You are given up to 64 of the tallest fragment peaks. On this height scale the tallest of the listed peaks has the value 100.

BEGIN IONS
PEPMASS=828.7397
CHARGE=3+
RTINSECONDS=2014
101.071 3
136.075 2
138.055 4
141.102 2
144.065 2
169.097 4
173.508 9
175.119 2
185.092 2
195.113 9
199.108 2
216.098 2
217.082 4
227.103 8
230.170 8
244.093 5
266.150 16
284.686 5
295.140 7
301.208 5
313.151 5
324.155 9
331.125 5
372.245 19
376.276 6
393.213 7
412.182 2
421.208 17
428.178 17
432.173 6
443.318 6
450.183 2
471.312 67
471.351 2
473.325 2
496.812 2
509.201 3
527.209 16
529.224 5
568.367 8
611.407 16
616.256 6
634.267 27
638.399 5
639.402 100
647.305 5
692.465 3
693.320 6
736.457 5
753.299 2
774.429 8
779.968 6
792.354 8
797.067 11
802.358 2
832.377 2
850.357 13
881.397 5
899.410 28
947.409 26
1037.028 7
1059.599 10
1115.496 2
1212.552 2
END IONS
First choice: [TMT6plex]-AAVPAPPPEPEGQDPPAPSQDTS
Probability correct: 99%
Formula: C105[13C]4H167N26[15N]O39
Error: -1.9 ppm
Explained intensity: 76%
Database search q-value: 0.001
From protein: Biorientation of chromosomes in cell division protein 1 (BOD1, Q96IK1)
Location: 163-185
Residues the ladder does not order: P7-E9, P10-D14, P16-A17, P18-S19, Q20-S23
Explained peaks: {"450.183": "y4+", "634.267": "y6+ +PS", "802.358": "y8+ +PA", "899.410": "y9+ +P", "301.208": "b1+ +[TMT6plex]-A", "372.245": "b2+ +A", "471.312": "b3+ +V", "568.367": "b4+ +P", "639.402": "b5+ +A", "736.457": "b6+ +P", "1059.599": "b9+ +PPE", "432.173": "y4-H2O+", "616.256": "y6-H2O+", "881.397": "y9-H2O+", "443.318": "a3+", "611.407": "a5+", "141.102": "internal-PA-CO", "169.097": "internal-PA", "185.092": "internal-PS", "195.113": "internal-PP", "199.108": "internal-PE-CO", "216.098": "internal-SQ", "217.082": "internal-DT", "227.103": "internal-PE", "244.093": "internal-QD", "266.150": "internal-PAP", "295.140": "internal-PSQ-H2O", "313.151": "internal-PSQ", "324.155": "internal-PPE", "331.125": "internal-SQD", "412.182": "internal-PEGQ", "421.208": "internal-PPPE", "428.178": "internal-PSQD", "527.209": "internal-PEGQD", "529.224": "internal-PSQDT", "647.305": "internal-PPPEPE", "101.071": "imm. Q", "230.170": "tag ion"}

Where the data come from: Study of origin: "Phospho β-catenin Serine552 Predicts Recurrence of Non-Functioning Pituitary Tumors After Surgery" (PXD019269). The specimen is from Homo sapiens. Sample details: material: pituitary tumour tissue; clinical group: non-functioning pituitary tumour; extract: TiO2 phosphopeptide enrichment; tmt channels: non-invasive/non-recurrent (126), invasive (127, 129), recurrent (130); fraction: bRPLC fraction 8. The sample was digested using trypsin. Recorded with HCD fragmentation (instrument: LTQ Orbitrap).